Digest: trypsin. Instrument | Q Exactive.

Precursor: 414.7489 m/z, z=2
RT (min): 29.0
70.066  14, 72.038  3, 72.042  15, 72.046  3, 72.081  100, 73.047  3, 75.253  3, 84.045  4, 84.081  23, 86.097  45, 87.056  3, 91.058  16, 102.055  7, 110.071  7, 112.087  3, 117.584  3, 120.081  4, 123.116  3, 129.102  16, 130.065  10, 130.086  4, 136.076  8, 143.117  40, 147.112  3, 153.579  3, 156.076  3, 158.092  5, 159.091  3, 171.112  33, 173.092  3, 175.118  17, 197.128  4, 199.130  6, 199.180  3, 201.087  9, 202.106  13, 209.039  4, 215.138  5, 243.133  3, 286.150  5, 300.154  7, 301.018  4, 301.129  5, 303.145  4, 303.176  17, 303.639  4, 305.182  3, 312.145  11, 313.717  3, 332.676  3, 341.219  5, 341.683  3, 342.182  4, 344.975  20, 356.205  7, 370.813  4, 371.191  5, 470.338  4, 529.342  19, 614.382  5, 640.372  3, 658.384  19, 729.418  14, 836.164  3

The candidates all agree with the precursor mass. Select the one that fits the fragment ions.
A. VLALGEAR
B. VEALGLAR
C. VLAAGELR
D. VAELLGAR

D fits best. How many b and y ions does each candidate match? 2 for A, 4 for B, 2 for C and 7 for D.

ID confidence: secure, 99%
Peak labels: 72.08 immonium V; 84.05 immonium E-H2O; 86.10 immonium L/I; 102.06 immonium E; 112.09 immonium R-NH3; 143.12 a2; 158.09 y1-NH3; 171.11 b2; 173.09 int(AE-CO); 175.12 y1; 201.09 int(AE); 215.14 int(EL-CO); 243.13 int(EL); 286.15 y3-NH3; 300.15 b3; 303.18 y3; 529.34 y5; 640.37 y6-H2O; 658.38 y6; 729.42 y7